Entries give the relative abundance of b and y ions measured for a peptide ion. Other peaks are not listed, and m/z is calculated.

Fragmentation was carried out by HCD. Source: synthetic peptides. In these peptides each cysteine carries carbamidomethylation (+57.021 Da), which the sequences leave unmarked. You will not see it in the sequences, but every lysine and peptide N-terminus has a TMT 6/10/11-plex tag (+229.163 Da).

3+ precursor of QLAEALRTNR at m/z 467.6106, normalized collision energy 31
175.119 330 y1
273.659 20 y4^2
289.162 40 y2
330.201 30 y5^2
358.229 300 b1
365.720 999 y6^2
390.210 190 y3
465.759 80 y8^2
471.313 380 b2
506.311 110 b7^2
522.301 180 y9^2
542.350 360 b3
546.311 20 y4
556.835 30 b8^2
613.856 420 b9^2
671.393 679 b4
742.430 240 b5
855.514 40 b6
930.512 10 y8

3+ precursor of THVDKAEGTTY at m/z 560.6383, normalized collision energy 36
182.081 649 y1
234.642 180 b2^2
283.129 450 y2
284.176 70 b3^2
331.218 250 b1
341.690 549 b4^2
468.277 999 b2
520.319 529 b5^2
555.837 519 b6^2
567.345 130 b3
620.359 889 b7^2
648.869 899 b8^2
682.372 500 b4
699.393 480 b9^2
749.917 110 b10^2
998.536 50 y7
1113.562 60 y8

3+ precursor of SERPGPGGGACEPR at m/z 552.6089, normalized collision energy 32
175.119 80 y1
272.172 669 y2
301.677 80 b3^2
378.714 10 b5^2
446.245 30 b2
450.703 80 y9^2
479.214 10 y10^2
512.772 20 b9^2
527.740 40 y11^2
548.291 60 b10^2
561.245 20 y4
602.346 20 b3
605.791 40 y12^2
628.306 150 b11^2
632.282 10 y5
689.304 20 y6
692.827 999 b12^2
741.354 50 b13^2
746.325 40 y7
803.346 60 y8
900.399 40 y9
957.421 20 y10
1054.474 40 y11

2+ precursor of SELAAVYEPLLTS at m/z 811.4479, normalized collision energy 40
207.098 60 y2
317.202 30 b1
320.182 10 y3
446.245 190 b2
530.318 30 y5
559.329 220 b3
630.366 470 b4
701.403 999 b5
800.472 779 b6
963.535 180 b7
1092.578 230 b8

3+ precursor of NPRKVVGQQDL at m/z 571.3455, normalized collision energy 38
132.102 600 y1
247.129 600 y2
344.213 700 b1
375.187 200 y3
477.816 100 b4^2
576.885 200 b6^2
605.395 400 b7^2
669.424 999 b8^2
684.912 500 y10^2
733.454 400 b9^2
790.967 700 b10^2

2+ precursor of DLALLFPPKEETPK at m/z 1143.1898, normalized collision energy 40
345.197 430 b1
376.276 110 y1
458.281 390 b2
473.328 350 y2
529.318 949 b3
574.376 80 y3
642.402 999 b4
643.890 60 y7^2
692.416 190 y8^2
703.419 50 y4
755.486 539 b5
765.950 10 y9^2
832.461 50 y5
856.505 10 b11^2
902.555 150 b6
999.608 10 b7
1189.719 40 y6
1286.772 130 y7
1383.825 270 y8
1530.893 30 y9